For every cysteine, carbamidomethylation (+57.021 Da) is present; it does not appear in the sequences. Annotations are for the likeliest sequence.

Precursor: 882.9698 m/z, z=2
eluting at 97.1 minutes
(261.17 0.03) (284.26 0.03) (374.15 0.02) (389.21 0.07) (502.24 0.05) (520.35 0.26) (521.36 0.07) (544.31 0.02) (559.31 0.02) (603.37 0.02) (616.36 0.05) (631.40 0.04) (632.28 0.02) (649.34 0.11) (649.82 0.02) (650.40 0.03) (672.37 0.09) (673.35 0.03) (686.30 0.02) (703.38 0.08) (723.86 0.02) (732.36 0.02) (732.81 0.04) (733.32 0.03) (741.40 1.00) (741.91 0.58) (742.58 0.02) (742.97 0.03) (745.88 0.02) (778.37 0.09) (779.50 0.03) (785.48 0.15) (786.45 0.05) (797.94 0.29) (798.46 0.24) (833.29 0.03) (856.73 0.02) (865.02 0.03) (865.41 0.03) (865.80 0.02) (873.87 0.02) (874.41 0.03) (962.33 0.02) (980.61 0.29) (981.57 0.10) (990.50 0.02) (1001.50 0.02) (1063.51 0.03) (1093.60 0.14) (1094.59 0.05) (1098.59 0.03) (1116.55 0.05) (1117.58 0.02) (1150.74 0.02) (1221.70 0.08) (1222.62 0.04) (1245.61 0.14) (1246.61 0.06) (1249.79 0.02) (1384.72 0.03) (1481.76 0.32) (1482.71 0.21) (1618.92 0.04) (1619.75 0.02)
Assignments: 520.35 is y4+ | 649.34 is y5+ | 778.37 is y6+ | 980.61 is y8+ | 1093.60 is y9+ | 1221.70 is y10+ | 1384.72 is y11+ | 1481.76 is y12+ | 741.40 is y12++ | 797.94 is y13++ | 284.26 is b3+ | 544.31 is b5+ | 672.37 is b6+ | 785.48 is b7+ | 1116.55 is b10+ | 1245.61 is b11+ | 1618.92 is b14+ | 502.24 is y4-H2O+ | 631.40 is y5-H2O+ | 1098.59 is b10-H2O+ | 521.36 is y4+ iso1 | 673.35 is b6+ iso1 | 779.50 is y6+ iso1 | 786.45 is b7+ iso1 | 981.57 is y8+ iso1 | 1094.59 is y9+ iso1 | 1117.58 is b10+ iso1 | 1222.62 is y10+ iso1 | 1246.61 is b11+ iso1 | 1482.71 is y12+ iso1 | 1619.75 is b14+ iso1
Proposed sequence: VALPYQITTEEPYLK [99%]
Modifications: none
Error: -5.4 ppm
Intensity explained: 70%
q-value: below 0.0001
Neutral mass: 1763.925 Da
Stretches of unproven order: V1-A2, P12-L14

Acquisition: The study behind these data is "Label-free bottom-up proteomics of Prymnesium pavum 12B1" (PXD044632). This one is from Prymnesium parvum. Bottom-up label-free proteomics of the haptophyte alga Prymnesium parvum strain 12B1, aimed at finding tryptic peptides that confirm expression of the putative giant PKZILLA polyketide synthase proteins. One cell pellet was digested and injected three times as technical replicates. The sample: strain: 12B1; material: lyophilized cell pellet; extract: tryptic peptides (urea/SDS lysate). Digestion of the proteins employed trypsin. Fragmentation: CID; instrument: Orbitrap Fusion. MS2 resolution: low (0.5 m/z tolerance).